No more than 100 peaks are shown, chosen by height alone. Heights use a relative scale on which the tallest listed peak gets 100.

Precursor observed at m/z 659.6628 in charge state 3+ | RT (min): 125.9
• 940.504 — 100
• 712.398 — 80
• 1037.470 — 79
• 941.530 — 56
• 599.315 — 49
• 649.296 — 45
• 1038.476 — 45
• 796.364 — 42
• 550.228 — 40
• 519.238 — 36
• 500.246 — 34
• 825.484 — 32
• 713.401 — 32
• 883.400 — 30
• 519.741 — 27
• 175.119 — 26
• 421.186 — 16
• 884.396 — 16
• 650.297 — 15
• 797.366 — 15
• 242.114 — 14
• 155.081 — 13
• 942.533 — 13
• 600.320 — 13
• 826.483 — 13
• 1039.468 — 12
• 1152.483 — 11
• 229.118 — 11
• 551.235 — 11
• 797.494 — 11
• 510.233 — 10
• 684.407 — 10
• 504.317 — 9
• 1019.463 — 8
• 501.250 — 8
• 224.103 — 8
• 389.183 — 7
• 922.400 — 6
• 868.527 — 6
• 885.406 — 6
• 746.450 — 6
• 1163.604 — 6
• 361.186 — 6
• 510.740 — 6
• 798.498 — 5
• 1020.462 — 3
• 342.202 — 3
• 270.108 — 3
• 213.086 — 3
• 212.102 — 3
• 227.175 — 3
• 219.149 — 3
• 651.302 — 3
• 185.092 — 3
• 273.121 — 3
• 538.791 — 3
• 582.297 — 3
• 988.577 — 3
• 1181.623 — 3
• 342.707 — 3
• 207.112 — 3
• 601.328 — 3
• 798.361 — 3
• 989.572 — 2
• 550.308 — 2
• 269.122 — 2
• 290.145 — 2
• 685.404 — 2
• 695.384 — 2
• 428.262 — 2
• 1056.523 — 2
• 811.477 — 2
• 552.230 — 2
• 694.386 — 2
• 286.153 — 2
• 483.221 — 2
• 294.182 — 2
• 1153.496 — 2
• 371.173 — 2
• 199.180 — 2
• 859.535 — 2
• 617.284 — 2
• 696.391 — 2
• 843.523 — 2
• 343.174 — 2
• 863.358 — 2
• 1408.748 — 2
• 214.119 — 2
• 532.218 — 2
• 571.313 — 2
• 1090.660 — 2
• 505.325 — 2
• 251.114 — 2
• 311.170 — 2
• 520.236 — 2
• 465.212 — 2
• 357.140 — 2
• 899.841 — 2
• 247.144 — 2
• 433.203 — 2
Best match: ERVDVLLDPGSFVEMDR
Certainty: very high
Elemental formula: C85H137N23O29S
Calculated mass: 1975.9673 Da
Intensity explained: 81%
Cleavages seen: 13 of 16
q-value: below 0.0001
Observed mass: 1975.967 Da
Order not shown by the fragments: E1-R2, V3-D4, P9-G10
Fragment ions: 175.119 y1, 290.145 y2, 421.186 y3, 550.228 y4, 649.296 y5, 796.364 y6, 883.400 y7, 1037.470 y9, 519.238 y9(2+), 286.153 b2, 500.246 b4, 599.315 b5, 712.398 b6, 825.484 b7, 940.504 b8, 1181.623 b11, 273.121 y2-17, 532.218 y4-18, 922.400 y8-18, 1019.463 y9-18, 510.233 y9-18(2+), 269.122 b2-17, 483.221 b4-17, 242.114 b4-17(2+), 694.386 b6-18, 538.791 b10-18(2+), 1163.604 b11-18, 684.407 a6, 155.081 internal-PG, 185.092 internal-DP-28, 199.180 internal-LL-28, 213.086 internal-DP, 219.149 internal-FV-28, 227.175 internal-LL, 229.118 internal-LD, 247.144 internal-FV, 270.108 internal-DPG, 342.202 internal-LLD, 357.140 internal-DPGS, 389.183 internal-PGSF, 501.250 b4 isotope, 519.741 y9(2+) isotope, 551.235 y4 isotope, 600.320 b5 isotope, 601.328 b5 2nd isotope, 650.297 y5 isotope, 651.302 y5 2nd isotope, 713.401 b6 isotope, 797.366 y6 isotope, 826.483 b7 isotope, 884.396 y7 isotope, 885.406 y7 2nd isotope, 1020.462 y9-18 isotope, 1038.476 y9 isotope

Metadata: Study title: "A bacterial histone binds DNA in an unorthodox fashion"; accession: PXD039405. The sample: organism: Bdellovibrio bacteriovorus; material: cells; extract: whole cell extract; method: Q Exactive, HCD, 120 min gradient. For digestion, trypsin was used. Ion dissociation was performed by HCD.